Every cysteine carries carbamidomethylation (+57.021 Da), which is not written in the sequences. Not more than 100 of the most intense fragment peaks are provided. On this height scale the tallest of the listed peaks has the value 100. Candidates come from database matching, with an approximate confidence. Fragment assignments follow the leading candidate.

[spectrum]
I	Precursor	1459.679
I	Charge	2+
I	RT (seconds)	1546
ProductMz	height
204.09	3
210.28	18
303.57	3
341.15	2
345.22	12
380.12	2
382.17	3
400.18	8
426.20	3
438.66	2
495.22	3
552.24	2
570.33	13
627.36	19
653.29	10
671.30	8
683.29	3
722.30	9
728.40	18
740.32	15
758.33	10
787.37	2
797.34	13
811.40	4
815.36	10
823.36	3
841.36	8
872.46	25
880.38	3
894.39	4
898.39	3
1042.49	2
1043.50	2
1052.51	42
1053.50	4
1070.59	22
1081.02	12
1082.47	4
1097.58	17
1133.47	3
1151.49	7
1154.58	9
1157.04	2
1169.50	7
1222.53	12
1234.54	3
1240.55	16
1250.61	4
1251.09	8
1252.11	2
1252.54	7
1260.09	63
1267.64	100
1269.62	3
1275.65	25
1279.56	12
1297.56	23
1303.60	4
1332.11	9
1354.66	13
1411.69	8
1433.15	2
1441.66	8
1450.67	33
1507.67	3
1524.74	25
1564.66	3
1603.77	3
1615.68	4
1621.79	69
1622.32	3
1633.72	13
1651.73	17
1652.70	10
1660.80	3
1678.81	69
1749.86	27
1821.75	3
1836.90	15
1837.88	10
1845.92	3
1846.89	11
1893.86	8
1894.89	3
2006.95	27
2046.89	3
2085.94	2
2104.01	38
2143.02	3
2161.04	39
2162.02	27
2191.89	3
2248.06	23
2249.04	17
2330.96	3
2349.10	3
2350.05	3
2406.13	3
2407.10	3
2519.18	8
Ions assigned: 345.22 [y3], 382.17 [b5-H2O], 400.18 [b5], 426.20 [int. PP(ox)GSA], 495.22 [b6-H2O], 552.24 [b7-H2O], 570.33 [y5], 627.36 [y6], 653.29 [b8-H2O], 671.30 [b8], 728.40 [y7], 740.32 [b9-H2O], 758.33 [b9], 797.34 [b10-H2O], 811.40 [y17^2], 815.36 [b10], 872.46 [y9], 894.39 [b11-H2O], 1043.50 [y23-H2O^2], 1052.51 [y23^2], 1081.02 [y24^2], 1082.47 [b13], 1097.58 [y11], 1151.49 [b14-H2O], 1154.58 [y12], 1169.50 [b14], 1222.53 [b15-H2O], 1240.55 [b15], 1250.61 [y13-NH3], 1251.09 [y28-H2O^2], 1260.09 [y28^2], 1267.64 [y13], 1279.56 [b16-H2O], 1297.56 [b16], 1303.60 [y29^2], 1332.11 [y30^2], 1354.66 [y14], 1411.69 [y15], 1450.67 [p-H2O^2], 1507.67 [b18], 1524.74 [y16], 1603.77 [y17-H2O], 1621.79 [y17], 1633.72 [b20-H2O], 1651.73 [b20], 1660.80 [y18-H2O], 1678.81 [y18], 1749.86 [y19], 1836.90 [y20], 2006.95 [y22], 2046.89 [b24], 2085.94 [b25-H2O], 2104.01 [y23], 2143.02 [y24-H2O], 2161.04 [y24], 2248.06 [y25], 2349.10 [y26], 2406.13 [y27], 2519.18 [y28]
Top candidate: GPTGSP(ox)GTSGPP(ox)GSAGPP(ox)GSP(ox)GPQGSTGPQGIR 75%; or none of these 25%

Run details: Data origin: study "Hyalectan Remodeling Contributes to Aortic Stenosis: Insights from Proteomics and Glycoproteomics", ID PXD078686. Organism(s): Homo sapiens. Sample details: material: aortic valve leaflet; extract: 4 M guanidine hydrochloride extract (core matrisome), deglycosylated. The digest was prepared with trypsin. Mass spectrometer: Q Exactive HF. Fragmentation method: HCD.